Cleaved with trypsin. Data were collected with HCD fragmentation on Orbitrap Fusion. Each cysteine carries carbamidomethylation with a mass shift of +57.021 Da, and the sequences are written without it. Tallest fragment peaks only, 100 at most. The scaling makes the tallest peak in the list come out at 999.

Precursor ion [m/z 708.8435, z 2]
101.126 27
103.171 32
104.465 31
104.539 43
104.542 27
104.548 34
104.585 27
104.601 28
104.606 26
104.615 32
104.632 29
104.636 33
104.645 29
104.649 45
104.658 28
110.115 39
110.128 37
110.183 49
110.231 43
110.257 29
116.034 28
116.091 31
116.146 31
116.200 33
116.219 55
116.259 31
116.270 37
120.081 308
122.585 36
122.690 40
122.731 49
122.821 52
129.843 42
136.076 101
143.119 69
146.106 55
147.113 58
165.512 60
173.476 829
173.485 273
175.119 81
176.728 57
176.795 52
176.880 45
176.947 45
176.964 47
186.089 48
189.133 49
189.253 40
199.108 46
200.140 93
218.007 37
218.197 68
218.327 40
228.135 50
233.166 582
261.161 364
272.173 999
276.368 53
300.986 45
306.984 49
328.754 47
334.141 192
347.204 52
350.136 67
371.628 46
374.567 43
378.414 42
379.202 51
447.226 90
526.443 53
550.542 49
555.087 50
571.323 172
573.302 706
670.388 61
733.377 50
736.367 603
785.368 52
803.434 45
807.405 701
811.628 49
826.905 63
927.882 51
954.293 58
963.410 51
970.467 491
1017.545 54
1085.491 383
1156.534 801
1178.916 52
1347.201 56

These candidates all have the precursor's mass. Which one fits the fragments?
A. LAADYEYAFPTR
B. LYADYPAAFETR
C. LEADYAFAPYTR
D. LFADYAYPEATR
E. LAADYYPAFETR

LFADYAYPEATR, listed as D.

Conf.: 0.99
Fragment annotation:
120.081 imm(F)
136.076 imm(Y)
175.119 y1
233.166 a2
261.161 b2
334.141 FAD internal
347.204 y3
350.136 ADY internal
447.226 b4
573.302 y5
736.367 y6
807.405 y7
970.467 y8
1085.491 y9
1156.534 y10